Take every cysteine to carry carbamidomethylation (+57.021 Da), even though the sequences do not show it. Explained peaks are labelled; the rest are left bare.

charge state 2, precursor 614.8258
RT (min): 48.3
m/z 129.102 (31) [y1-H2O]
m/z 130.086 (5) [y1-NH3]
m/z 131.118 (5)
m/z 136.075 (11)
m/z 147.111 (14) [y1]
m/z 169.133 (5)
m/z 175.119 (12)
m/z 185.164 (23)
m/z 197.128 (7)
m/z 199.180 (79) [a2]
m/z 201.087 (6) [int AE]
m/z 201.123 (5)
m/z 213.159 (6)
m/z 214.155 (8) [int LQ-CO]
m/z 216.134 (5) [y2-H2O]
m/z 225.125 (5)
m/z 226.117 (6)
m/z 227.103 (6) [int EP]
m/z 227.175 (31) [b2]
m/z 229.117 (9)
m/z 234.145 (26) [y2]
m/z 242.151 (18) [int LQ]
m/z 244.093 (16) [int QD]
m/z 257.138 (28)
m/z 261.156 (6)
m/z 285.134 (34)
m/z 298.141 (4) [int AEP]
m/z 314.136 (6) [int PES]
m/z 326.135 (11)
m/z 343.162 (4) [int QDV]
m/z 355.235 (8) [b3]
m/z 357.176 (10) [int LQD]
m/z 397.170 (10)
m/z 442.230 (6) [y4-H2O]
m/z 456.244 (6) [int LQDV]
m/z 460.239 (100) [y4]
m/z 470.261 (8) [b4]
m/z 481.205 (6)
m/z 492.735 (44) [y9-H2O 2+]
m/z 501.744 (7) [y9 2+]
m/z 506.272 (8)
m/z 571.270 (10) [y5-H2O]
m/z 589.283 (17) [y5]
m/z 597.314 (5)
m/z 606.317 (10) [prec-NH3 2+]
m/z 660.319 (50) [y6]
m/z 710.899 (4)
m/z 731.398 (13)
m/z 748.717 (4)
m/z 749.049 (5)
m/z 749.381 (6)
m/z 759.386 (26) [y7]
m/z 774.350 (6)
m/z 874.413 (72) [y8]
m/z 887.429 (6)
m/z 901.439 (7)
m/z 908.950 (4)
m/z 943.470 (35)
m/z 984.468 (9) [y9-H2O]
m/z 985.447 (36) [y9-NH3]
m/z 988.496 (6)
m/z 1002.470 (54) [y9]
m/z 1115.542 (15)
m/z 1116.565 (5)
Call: ILQDVAEPESK
Confidence: 99%
Elemental formula: C53H89N13O20
Monoisotopic mass: 1227.6347 Da
Error: +1.9 ppm
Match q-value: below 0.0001
Protein match: Ribonucleoside-diphosphate reductase subunit M2 (Rrm2, G3I2K8)
Residues: 51-61
Species: Cricetulus griseus
Precursor neutral mass: 1227.637 Da

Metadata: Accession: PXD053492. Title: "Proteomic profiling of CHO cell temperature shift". Origin (species): Cricetulus griseus. The protease used was trypsin. Acquisition: HCD on Orbitrap Eclipse.